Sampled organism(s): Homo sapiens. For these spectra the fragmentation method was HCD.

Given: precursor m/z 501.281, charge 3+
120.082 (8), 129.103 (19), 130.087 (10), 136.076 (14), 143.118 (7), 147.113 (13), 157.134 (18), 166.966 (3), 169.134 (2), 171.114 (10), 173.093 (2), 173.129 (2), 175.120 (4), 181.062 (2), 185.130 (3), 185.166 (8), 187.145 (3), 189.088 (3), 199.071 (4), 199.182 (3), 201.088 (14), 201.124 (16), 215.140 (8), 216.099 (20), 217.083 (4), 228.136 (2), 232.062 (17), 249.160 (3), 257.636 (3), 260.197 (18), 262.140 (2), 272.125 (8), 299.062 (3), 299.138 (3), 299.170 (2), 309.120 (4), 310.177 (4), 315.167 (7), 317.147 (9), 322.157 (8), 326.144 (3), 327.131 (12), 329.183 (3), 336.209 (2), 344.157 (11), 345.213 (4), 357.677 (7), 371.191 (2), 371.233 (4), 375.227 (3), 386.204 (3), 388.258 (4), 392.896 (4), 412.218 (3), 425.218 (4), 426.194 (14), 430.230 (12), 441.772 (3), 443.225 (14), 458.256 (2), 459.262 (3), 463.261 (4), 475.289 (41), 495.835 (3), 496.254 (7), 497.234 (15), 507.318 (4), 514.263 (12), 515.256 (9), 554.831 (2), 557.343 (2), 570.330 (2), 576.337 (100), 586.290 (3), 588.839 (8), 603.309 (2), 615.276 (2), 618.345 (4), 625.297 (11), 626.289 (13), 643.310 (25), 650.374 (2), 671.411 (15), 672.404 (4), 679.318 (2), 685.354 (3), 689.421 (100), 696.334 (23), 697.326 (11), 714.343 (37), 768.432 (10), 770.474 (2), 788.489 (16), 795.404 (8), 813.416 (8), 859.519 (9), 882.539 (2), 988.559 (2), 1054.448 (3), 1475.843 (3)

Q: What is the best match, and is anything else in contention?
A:
  QSQVAEAVLTSQLK - 0.99

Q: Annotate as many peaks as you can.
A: y1 147.113 | y2 260.197 | y3 388.258 | y4 475.289 | y5 576.337 | y6 689.421 | y6++ 345.213 | y7 788.489 | y8 859.519 | y9 988.559 | b2 216.099 | b3 344.157 | b4 443.225 | b5 514.263 | b6 643.310 | b7 714.343 | b8 813.416 | y1-H2O 129.103 | y1-NH3 130.087 | y3-NH3 371.233 | y4-NH3 458.256 | y6-H2O 671.411 | y6-H2O++ 336.209 | y7-H2O 770.474 | b2-NH3 199.071 | b3-H2O 326.144 | b3-NH3 327.131 | b4-H2O 425.218 | b4-NH3 426.194 | b5-H2O 496.254 | b5-NH3 497.234 | b6-H2O 625.297 | b7-H2O 696.334 | b8-H2O 795.404 | internal VA-CO 143.118 | internal VA 171.114 | internal AE-CO 173.093 | internal LT-CO 187.145 | internal TS 189.088 | internal AE 201.088 | internal LT 215.140 | internal QV 228.136 | internal AEA 272.125 | internal TSQ-H2O 299.138 | internal QVA 299.170 | internal SQV 315.167 | internal TSQ 317.147 | internal SQL 329.183 | internal VAEA 371.191 | internal SQVA 386.204 | internal LTSQ 430.230